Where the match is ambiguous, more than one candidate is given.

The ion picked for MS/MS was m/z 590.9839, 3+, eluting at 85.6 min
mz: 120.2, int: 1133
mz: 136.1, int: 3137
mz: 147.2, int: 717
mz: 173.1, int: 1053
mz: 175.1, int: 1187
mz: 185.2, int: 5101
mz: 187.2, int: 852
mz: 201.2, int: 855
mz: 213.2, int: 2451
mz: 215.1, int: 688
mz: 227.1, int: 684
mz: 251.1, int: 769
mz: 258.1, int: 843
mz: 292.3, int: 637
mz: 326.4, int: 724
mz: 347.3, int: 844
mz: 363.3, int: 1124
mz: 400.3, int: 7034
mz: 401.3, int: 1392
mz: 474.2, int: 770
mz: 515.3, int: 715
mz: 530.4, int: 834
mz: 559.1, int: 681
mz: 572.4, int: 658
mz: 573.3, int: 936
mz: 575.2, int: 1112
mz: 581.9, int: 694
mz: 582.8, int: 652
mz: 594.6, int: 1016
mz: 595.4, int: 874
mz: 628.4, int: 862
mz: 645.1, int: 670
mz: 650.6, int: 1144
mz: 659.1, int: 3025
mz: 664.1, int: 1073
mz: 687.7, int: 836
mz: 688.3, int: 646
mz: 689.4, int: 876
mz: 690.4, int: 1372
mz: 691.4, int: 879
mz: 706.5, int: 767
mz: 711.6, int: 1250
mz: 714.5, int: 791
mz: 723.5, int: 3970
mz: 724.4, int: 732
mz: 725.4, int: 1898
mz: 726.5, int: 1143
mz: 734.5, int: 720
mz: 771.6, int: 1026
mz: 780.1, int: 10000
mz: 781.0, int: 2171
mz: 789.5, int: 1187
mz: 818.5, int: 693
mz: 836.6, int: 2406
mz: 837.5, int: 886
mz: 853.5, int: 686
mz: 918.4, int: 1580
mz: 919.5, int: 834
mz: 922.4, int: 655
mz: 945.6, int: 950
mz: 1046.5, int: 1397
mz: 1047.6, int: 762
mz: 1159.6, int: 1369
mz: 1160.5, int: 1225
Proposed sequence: VLIEQAIEQPLDPQR + a sodium ion in place of a proton (+21.982 Da) (site open) (highly likely, 90%)
Precursor neutral mass: 1769.930 Da
Assigned peaks: 780.1 y13^2; 400.3 y3; 185.2 a2; 723.5 y12^2; 659.1 y11^2; 213.2 b2; 836.6 y14^2; 725.4 y6; 918.4 b8; 1046.5 b9; 401.3 y3 M+1; 175.1 y1; 726.5 y6 M+1; 363.3 y6^2; 628.4 y5; 258.1 y4^2; 919.5 b8 M+1; 714.5 y12-18^2; 1047.6 b9 M+1; 326.4 b3; 853.5 y7; 559.1 y9^2; 572.4 b10^2

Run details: The digest was prepared with trypsin. Instrument: Orbitrap Fusion (fragmentation by HCD). Fragment masses are of low resolution, good to about 0.5 m/z.